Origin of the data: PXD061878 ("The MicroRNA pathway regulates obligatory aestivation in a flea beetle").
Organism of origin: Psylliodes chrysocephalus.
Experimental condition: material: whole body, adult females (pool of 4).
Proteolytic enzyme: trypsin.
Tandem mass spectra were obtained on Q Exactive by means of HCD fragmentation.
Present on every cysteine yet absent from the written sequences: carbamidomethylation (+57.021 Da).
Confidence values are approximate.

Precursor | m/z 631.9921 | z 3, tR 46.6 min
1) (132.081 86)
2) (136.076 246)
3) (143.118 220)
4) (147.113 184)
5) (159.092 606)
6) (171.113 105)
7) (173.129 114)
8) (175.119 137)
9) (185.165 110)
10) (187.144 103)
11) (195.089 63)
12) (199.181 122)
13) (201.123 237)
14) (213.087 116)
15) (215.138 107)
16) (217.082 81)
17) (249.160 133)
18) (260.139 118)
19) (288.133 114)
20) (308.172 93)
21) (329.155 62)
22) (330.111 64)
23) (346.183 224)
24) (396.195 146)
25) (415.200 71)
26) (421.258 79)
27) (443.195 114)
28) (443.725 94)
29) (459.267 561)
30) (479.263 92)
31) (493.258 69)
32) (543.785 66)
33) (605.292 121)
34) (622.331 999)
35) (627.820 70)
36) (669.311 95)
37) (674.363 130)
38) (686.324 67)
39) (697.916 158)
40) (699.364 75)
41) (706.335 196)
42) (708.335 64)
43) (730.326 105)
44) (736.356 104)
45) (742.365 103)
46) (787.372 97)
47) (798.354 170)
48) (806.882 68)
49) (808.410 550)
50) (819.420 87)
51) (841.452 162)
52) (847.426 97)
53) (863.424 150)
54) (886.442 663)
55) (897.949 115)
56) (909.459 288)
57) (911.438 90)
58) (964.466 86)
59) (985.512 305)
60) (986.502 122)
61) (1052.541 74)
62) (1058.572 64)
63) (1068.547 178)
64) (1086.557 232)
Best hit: VTGRPYPDVTWYINGR
Estimated confidence: secure, 99%
Modifications: none; Molecular formula: C87H128N24O24; Calculated mass: 1892.9533 Da; Share of listed intensity explained: 62%; Backbone bonds with an ion: 10 of 15; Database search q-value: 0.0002; Protein: Titin (PSYICH_LOCUS13344, A0A9P0D1M7); Organism: Psylliodes chrysocephalus
Peaks accounted for: 622.331 is y5, 886.442 is b8, 159.092 is W immonium, 459.267 is y4, 808.410 is y6, 985.512 is b9, 909.459 is y7, 136.076 is Y immonium, 201.123 is b2, 1086.557 is b10, 346.183 is y3, 1068.547 is b10-H2O, 396.195 is y6-NH3^2+, 175.119 is y1, 674.363 is b6, 260.139 is TW-CO internal, 213.087 is PD internal, 897.949 is y15^2+, 288.133 is TW internal, 173.129 is a2, 847.426 is y14^2+, 443.725 is b8^2+, 627.820 is b11-H2O^2+, 493.258 is b9^2+, 543.785 is b10^2+, 329.155 is y3-NH3